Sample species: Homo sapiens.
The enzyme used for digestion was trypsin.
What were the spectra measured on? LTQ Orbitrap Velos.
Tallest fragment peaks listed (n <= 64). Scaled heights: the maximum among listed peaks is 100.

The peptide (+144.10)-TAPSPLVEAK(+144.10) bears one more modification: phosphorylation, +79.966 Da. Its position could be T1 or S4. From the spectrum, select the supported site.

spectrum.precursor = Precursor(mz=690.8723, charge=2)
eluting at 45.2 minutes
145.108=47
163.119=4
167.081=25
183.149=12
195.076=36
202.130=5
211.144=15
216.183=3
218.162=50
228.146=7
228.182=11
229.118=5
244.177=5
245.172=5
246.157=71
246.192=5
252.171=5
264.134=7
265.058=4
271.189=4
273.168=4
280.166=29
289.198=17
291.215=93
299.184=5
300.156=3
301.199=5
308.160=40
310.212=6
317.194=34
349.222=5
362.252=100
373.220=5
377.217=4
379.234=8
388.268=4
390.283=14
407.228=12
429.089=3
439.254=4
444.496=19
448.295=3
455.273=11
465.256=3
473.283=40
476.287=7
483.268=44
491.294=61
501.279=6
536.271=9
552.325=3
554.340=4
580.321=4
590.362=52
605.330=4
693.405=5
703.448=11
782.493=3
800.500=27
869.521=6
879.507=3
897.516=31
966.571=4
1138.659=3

Modification at S4 explains b1 at 246.157 and b2 at 317.194; modification at T1 does not. site: S4 | peptide: (+144.10)-TAPS(+79.97)PLVEAK(+144.10).

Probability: 99%
Ion assignments: y2 = 362.252; y1 = 291.215; b1 = 246.157; y3 = 491.294; y4 = 590.362; a1 = 218.162; tag ion = 145.108; b4-H3PO4 = 483.268; y3-H2O = 473.283; b2 = 317.194; y6 = 800.500; a2 = 289.198; internal-PL = 211.144; internal-PL-CO = 183.149; y5 = 703.448; y7-H3PO4 = 869.521; internal-PLV = 310.212; b6-H3PO4 = 693.405; internal-VE = 229.118; b2-H2O = 299.184; internal-PS(+79.97) = 265.058; y8-H3PO4 = 966.571; internal-PLVE = 439.254; b5-H3PO4 = 580.321; internal-VEA = 300.156; y6-H2O = 782.493